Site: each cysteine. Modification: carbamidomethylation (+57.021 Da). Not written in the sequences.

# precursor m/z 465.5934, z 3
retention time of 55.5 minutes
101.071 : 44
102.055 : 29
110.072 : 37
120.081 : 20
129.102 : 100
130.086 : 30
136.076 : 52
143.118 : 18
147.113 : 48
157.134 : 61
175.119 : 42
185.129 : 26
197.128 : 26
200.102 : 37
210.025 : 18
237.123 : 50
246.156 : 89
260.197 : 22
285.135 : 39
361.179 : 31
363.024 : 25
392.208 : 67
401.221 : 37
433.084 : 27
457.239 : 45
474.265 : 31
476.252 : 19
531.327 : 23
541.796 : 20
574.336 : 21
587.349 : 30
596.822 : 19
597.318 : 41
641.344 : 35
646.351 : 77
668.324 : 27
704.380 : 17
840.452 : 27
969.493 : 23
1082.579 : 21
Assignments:
147.113  y1 +K
260.197  y2 +L
840.452  y7
969.493  y8 +E
1082.579  y9 +L
541.796  y9^2
641.344  y11^2 +AQ
185.129  b2 +LA
129.102  y1-18
130.086  y1-17
476.252  y8-18^2
596.822  y10-18^2
597.318  y10-17^2
157.134  a2
101.071  imm(Q)
102.055  imm(E)
110.072  imm(H)
Candidate sequences:
1. LAQLEGEHKELK (confidence 0.99)
Theoretical neutral mass: 1393.7565 Da
Error: +1.3 ppm
Matched intensity: 42%
Bonds covered: 7 of 11
Organism: Drosophila melanogaster
Order not fixed by the main ion series: G6-E10

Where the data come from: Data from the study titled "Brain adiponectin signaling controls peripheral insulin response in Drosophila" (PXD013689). Organism(s): Drosophila melanogaster. Anti-Myc µMACS immunoprecipitation from whole larval lysate, SDS elution, trypsin digestion, nanoLC-MS/MS on EASY-nLC 1000 with Q Exactive Plus; Mascot/Proline identification, spectral-count quantification with an edgeR negative-binomial test. The sample: material: whole larvae lysate; extract: anti-Myc immunoprecipitation. The sample was digested using trypsin.